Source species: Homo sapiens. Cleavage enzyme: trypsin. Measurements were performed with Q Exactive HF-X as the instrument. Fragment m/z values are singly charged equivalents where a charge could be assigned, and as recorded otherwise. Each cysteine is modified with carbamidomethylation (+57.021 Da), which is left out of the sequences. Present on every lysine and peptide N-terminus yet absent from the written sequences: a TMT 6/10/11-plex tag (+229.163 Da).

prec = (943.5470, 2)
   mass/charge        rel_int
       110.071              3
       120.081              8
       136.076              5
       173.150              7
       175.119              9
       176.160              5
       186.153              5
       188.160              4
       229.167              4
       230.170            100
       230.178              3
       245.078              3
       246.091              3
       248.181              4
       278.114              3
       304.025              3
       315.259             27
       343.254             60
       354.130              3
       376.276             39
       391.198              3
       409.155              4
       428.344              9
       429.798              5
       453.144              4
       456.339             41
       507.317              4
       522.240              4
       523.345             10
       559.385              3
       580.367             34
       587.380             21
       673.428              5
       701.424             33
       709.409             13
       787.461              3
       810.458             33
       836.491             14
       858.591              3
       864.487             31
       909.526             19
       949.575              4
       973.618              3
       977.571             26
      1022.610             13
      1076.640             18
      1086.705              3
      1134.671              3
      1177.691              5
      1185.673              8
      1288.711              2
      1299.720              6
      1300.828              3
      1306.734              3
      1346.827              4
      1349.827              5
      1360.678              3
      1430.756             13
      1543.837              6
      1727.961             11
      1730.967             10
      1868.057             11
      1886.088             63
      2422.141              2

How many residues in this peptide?
12 residues.

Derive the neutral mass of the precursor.
Neutral mass = 2 × (m/z − 1.00728) = 1885.079 Da.

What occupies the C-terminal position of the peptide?
K (lysine).

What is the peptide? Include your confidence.
LIMNYLVTEGFK
Estimated confidence: 99%

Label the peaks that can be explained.
m/z 376.276: y1
m/z 523.345: y2
m/z 580.367: y3
m/z 709.409: y4
m/z 810.458: y5
m/z 909.526: y6
m/z 1022.610: y7
m/z 1185.673: y8
m/z 1299.720: y9
m/z 1430.756: y10
m/z 1543.837: y11
m/z 343.254: b1
m/z 456.339: b2
m/z 587.380: b3
m/z 701.424: b4
m/z 864.487: b5
m/z 977.571: b6
m/z 1076.640: b7
m/z 1177.691: b8
m/z 1306.734: b9
m/z 1288.711: b9-H2O
m/z 315.259: a1
m/z 428.344: a2
m/z 559.385: a3
m/z 673.428: a4
m/z 836.491: a5
m/z 949.575: a6
m/z 1886.088: prec
m/z 246.091: int. MN
m/z 278.114: int. NY
m/z 391.198: int. NYL
m/z 409.155: int. MNY
m/z 522.240: int. IMNY
m/z 120.081: immonium F
m/z 136.076: immonium Y
m/z 230.170: intact tag

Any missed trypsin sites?
Count: 0.